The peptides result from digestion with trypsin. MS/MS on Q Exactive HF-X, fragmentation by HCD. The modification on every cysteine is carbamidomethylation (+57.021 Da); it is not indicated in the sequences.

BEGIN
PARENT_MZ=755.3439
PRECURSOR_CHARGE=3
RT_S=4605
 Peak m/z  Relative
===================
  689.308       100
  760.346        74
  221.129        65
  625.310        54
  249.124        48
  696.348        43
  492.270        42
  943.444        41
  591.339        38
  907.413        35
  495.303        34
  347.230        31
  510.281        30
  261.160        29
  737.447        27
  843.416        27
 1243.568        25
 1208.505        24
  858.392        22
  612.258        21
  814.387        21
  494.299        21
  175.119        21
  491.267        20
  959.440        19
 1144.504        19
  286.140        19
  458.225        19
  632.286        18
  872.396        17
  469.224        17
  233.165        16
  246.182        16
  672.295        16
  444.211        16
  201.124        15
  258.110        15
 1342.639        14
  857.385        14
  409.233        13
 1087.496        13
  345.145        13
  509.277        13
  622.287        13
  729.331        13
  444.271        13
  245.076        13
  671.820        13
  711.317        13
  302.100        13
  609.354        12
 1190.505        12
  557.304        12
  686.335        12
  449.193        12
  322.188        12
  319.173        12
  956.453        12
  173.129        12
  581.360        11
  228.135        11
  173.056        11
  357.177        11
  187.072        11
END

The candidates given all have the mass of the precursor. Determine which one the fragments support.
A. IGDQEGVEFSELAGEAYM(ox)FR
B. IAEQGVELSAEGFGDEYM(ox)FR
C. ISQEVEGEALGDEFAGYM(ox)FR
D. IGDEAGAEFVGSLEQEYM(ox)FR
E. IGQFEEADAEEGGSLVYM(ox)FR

Choice C, ISQEVEGEALGDEFAGYM(ox)FR. b and y ion matches: 5 for A, 4 for B, 13 for C, 5 for D and 4 for E.

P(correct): 99%
Identified fragments: 175.119 -> y1 | 322.188 -> y2 | 469.224 -> y3 | 632.286 -> y4 | 689.308 -> y5 | 760.346 -> y6 | 907.413 -> y7 | 1208.505 -> y10 | 201.124 -> b2 | 458.225 -> b4 | 686.335 -> b6 | 872.396 -> b8 | 943.444 -> b9 | 625.310 -> y5-CH4SO | 696.348 -> y6-CH4SO | 843.416 -> y7-CH4SO | 1144.504 -> y10-CH4SO | 1190.505 -> y10-H2O | 173.129 -> a2 | 258.110 -> internal GEA | 286.140 -> internal VEG | 302.100 -> internal GDE | 357.177 -> internal QEV | 444.211 -> internal SQEV
Probably mixed in: TFMGSLGEVVSAEVQSHADSGR/3 at m/z 755.36, with 249.124 -> b2 | 319.173 -> y3 | 729.331 -> y7 | 857.385 -> y8 | 956.453 -> y9 | 1243.568 -> y12 | 1342.639 -> y13